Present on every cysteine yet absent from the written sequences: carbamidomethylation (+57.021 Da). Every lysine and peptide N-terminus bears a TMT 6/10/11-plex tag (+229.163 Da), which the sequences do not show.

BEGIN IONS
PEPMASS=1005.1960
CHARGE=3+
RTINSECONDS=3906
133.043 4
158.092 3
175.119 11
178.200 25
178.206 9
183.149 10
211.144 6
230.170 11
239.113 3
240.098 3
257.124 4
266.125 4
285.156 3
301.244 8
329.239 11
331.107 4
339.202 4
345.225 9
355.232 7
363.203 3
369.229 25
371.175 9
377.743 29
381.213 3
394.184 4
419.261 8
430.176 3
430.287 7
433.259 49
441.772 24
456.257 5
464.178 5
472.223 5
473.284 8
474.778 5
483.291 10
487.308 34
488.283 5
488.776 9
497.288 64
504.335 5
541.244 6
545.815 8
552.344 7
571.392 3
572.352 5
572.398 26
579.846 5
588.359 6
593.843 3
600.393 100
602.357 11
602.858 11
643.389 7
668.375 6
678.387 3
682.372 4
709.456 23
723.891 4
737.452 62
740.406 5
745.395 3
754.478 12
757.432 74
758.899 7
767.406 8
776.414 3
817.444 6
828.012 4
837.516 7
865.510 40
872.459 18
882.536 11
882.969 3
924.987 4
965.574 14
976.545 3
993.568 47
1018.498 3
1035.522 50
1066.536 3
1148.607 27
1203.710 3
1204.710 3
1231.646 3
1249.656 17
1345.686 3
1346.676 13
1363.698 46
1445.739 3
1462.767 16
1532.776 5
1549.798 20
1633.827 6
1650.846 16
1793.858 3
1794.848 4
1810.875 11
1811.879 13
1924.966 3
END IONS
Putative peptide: VTGLHQQPLCTSVNTIYDNAVQGLR
P(correct): 0.99
Also possible: none close
Molecular formula: C127[13C]4H214N37[15N]O41S | Calculated mass: 3012.5654 Da | Mass error: +0.3 ppm | Share of listed intensity explained: 82% | Protein match: Leucine-rich repeat-containing protein 59 (Lrrc59, Q922Q8) | Position in protein: 268-292 | Species: Mus musculus | Precursor neutral mass: 3012.566 Da | Order not fixed by the main ion series: G23-L24
Marked peaks:
- b4, 600.393
- y7, 757.432
- b7++, 497.288
- b5, 737.452
- y9, 1035.522
- b6++, 433.259
- b7, 993.568
- y12, 1363.698
- b6, 865.510
- b3, 487.308
- y10, 1148.607
- a4, 572.398
- b5++, 369.229
- a5, 709.456
- y14, 1549.798
- y8, 872.459
- y11, 1249.656
- y15, 1650.846
- y13, 1462.767
- a7, 965.574
- y16 13C, 1811.879
- y12-NH3, 1346.676
- b1, 329.239
- b9++ 13C, 602.858
- y1, 175.119
- y16, 1810.875
- b9++, 602.357
- tag ion, 230.170
- internal PL-CO, 183.149
- internal PLC, 371.175
- b7-NH3++, 488.776
- y3, 345.225
- y4, 473.284
- b8++, 545.815
- a1, 301.244
- b12-H2O++, 767.406
- a6, 837.516
- b2, 430.287
- y6, 643.389
- internal PL, 211.144
- b7-H2O++, 488.283
- y7-NH3, 740.406
- y4-NH3, 456.257
- internal PLCT, 472.223
- y5, 572.352
- y14-NH3, 1532.776
- internal YDNA, 464.178
- internal HQQ, 394.184
- internal HQ, 266.125
- internal QQ, 257.124
- b11-H2O++, 723.891
- b15-NH3++, 924.987
- y16-NH3 13C, 1794.848
- b10++, 682.372
- internal QPL, 339.202
- Imm-C(cam), 133.043
- y13-NH3, 1445.739
- y9-NH3, 1018.498
- b12++, 776.414
- y1-NH3, 158.092
- y12-H2O, 1345.686
- b7-NH3, 976.545
- y11-H2O, 1231.646
- internal NAV, 285.156
- y19-NH3++, 1066.536
- b14++, 882.969
- y16-NH3, 1793.858
- b9-NH3++, 593.843
- b9 13C, 1204.710
- b9, 1203.710

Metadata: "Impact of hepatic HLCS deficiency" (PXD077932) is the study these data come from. Organism(s): Mus musculus. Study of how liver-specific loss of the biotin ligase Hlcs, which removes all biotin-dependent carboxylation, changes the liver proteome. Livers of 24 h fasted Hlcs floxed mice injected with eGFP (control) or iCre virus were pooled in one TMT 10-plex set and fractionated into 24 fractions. Recorded for this sample: run type: fraction series; material: liver; genotype: Hlcs floxed; time: 24 h fasted; tmt mix: eGFP-injected control and iCre-injected Hlcs liver knockout; fraction: 8. The digest was prepared with trypsin. The instrument was Orbitrap Fusion Lumos, and the fragmentation method was HCD.